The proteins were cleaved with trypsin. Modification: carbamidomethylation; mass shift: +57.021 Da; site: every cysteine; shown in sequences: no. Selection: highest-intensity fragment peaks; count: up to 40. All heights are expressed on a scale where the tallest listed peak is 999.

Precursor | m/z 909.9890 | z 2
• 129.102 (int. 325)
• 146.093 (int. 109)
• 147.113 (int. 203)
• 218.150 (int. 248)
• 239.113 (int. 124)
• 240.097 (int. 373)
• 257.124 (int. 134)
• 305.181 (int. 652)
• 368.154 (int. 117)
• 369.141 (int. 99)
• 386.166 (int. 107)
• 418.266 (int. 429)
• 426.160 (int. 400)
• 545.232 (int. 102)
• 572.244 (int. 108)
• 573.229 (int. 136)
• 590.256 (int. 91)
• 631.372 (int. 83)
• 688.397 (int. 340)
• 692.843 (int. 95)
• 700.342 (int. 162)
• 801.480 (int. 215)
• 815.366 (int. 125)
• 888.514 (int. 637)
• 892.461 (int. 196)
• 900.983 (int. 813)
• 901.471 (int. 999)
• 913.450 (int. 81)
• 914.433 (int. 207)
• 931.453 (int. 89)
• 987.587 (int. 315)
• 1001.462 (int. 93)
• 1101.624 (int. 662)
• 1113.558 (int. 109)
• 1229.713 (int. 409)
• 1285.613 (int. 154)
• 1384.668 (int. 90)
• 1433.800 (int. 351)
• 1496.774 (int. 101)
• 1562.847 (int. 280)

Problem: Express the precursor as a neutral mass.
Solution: A neutral mass of 1817.963 Da follows from (m/z − 1.00728) × 2.

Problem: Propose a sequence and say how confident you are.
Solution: QQEGFKNVSLGNVLSAK [0.99]

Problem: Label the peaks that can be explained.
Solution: 147.11 y1, 218.15 y2, 305.18 y3, 418.27 y4, 631.37 y6, 688.40 y7, 801.48 y8, 888.51 y9, 987.59 y10, 1101.62 y11, 1229.71 y12, 1433.80 y14, 1562.85 y15, 257.12 b2, 386.17 b3, 590.26 b5, 931.45 b8, 129.10 y1-H2O, 239.11 b2-H2O, 240.10 b2-NH3, 368.15 b3-H2O, 369.14 b3-NH3, 426.16 b4-NH3, 572.24 b5-H2O, 573.23 b5-NH3, 700.34 b6-H2O, 815.37 b7-NH3, 913.45 b8-H2O, 914.43 b8-NH3, 1001.46 b9-NH3, 1113.56 b10-H2O, 1285.61 b12-NH3, 692.84 b13-NH3²⁺, 1496.77 b14-H2O, 900.98 p-H2O²⁺, 901.47 p-NH3²⁺

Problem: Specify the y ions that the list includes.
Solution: y1, y2, y3, y4, y6, y7, y8, y9, y10, y11, y12, y14 and y15.